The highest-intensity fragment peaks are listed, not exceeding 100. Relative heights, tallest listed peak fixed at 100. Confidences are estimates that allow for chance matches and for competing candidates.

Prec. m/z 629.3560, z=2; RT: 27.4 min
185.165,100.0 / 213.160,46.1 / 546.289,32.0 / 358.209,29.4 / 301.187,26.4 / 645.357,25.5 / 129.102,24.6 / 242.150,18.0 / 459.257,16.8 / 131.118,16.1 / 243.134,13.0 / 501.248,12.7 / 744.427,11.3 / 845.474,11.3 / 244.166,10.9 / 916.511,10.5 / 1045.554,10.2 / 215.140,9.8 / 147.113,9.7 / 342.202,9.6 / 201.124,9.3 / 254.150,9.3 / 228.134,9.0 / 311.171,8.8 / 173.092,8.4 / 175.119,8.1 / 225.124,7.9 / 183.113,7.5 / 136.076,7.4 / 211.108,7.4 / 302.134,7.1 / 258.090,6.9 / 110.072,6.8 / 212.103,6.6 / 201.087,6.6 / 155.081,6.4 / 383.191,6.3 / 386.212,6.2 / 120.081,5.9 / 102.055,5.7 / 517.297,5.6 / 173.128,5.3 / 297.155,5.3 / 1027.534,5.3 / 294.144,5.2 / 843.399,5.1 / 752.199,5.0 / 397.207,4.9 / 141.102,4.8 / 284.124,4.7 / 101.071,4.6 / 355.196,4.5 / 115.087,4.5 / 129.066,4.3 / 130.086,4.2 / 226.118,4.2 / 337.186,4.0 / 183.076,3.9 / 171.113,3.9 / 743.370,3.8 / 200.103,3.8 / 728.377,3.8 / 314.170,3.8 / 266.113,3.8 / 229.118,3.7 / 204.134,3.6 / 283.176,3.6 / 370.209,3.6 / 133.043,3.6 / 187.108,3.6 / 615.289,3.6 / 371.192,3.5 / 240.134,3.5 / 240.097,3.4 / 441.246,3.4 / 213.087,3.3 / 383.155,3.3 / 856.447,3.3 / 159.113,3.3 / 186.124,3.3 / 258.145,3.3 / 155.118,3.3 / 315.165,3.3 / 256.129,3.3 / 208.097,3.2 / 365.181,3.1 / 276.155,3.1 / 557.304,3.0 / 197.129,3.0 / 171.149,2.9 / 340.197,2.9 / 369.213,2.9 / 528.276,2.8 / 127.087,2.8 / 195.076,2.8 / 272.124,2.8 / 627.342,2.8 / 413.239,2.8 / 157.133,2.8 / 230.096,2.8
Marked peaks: 147.11 [y1 +K] | 204.13 [y2 +G] | 301.19 [y3 +P] | 358.21 [y4 +G] | 459.26 [y5 +T] | 546.29 [y6 +S] | 645.36 [y7 +V] | 744.43 [y8 +V] | 845.47 [y9 +T] | 916.51 [y10 +A] | 1045.55 [y11 +E] | 213.16 [b2 +VL] | 342.20 [b3 +E] | 413.24 [b4 +A] | 129.10 [y1-H2O] | 130.09 [y1-NH3] | 186.12 [y2-H2O] | 187.11 [y2-NH3] | 283.18 [y3-H2O] | 340.20 [y4-H2O] | 441.25 [y5-H2O] | 528.28 [y6-H2O] | 627.34 [y7-H2O] | 1027.53 [y11-H2O] | 185.17 [a2] | 127.09 [internal GP-CO] | 155.08 [internal GP] | 173.09 [internal AT] | 173.13 [internal TV-CO] | 183.08 [internal EA-H2O] | 183.11 [internal TV-H2O] | 201.09 [internal EA] | 201.12 [internal TV] | 212.10 [internal GPG] | 215.14 [internal LE-CO] | 225.12 [internal LE-H2O] | 243.13 [internal LE] | 256.13 [internal TGP] | 284.12 [internal EAT-H2O] | 302.13 [internal EAT] | 314.17 [internal LEA] | 102.06 [imm. E]
Top hit: VLEATVVSTGPGK (0.99)
Elemental formula: C55H96N14O19 | Monoisotopic mass: 1256.6976 Da | Explained intensity: 63% | Cleavages seen: 11 of 12 | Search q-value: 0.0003 | Protein match: 10 kDa heat shock protein, mitochondrial (BOX15_Mlig009160g1, A0A267GPG5) | Position in protein: 49-61 | Taxon: Macrostomum lignano

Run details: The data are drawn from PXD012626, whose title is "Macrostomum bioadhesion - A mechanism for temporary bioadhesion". Taxon: Macrostomum lignano. Sample details: strain: DV1. Protease: trypsin. MS/MS on Q Exactive, fragmentation by HCD.